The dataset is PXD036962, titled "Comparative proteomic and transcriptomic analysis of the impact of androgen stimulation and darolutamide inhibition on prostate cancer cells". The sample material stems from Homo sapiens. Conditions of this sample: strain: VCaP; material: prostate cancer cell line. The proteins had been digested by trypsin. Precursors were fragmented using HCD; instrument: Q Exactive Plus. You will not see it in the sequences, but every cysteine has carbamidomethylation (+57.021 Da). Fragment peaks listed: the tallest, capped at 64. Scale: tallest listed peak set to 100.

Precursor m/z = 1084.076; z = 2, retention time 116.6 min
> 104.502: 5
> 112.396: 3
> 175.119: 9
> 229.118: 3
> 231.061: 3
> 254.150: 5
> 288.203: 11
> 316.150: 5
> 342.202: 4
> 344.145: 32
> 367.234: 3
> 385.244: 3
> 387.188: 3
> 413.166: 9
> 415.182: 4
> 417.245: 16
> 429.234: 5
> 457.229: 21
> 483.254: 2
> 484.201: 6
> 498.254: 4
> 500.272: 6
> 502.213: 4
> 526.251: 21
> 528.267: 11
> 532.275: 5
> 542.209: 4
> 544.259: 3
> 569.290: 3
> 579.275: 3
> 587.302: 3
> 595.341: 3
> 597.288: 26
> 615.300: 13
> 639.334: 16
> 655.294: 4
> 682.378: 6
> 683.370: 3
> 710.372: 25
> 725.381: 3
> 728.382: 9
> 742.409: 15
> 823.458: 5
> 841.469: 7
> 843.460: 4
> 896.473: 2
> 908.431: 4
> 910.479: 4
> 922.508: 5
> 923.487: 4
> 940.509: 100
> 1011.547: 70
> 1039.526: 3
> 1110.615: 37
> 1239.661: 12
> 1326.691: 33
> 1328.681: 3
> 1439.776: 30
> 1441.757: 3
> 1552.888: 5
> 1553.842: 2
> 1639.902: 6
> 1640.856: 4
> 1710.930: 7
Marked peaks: 175.119 = y1 | 229.118 = DL internal | 231.061 = b2 | 288.203 = y2 | 316.150 = a3 | 342.202 = DLI internal | 344.145 = b3 | 385.244 = LIAS internal | 387.188 = SEVA internal | 417.245 = y3 | 429.234 = a4 | 457.229 = b4 | 500.272 = a5 | 528.267 = b5 | 532.275 = y4 | 587.302 = a6 | 597.288 = b6-18 | 615.300 = b6 | 710.372 = b7-18 | 725.381 = y6-17 | 728.382 = b7 | 742.409 = y6 | 823.458 = b8-18 | 841.469 = b8 | 843.460 = y7 | 922.508 = y8-18 | 923.487 = y8-17 | 940.509 = y8 | 1011.547 = y9 | 1039.526 = b10-18 | 1110.615 = y10 | 1239.661 = y11 | 1326.691 = y12 | 1439.776 = y13 | 1639.902 = y15 | 1710.930 = y16
Peptide candidates:
1) DDLIASILSEVAPTPLDELR, 0.99
Mods: none
Chemical formula: C95H159N23O34
Calculated mass: 2166.1420 Da
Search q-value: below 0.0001
Source protein: 1-phosphatidylinositol 4,5-bisphosphate phosphodiesterase beta-3 (PLCB3, Q01970)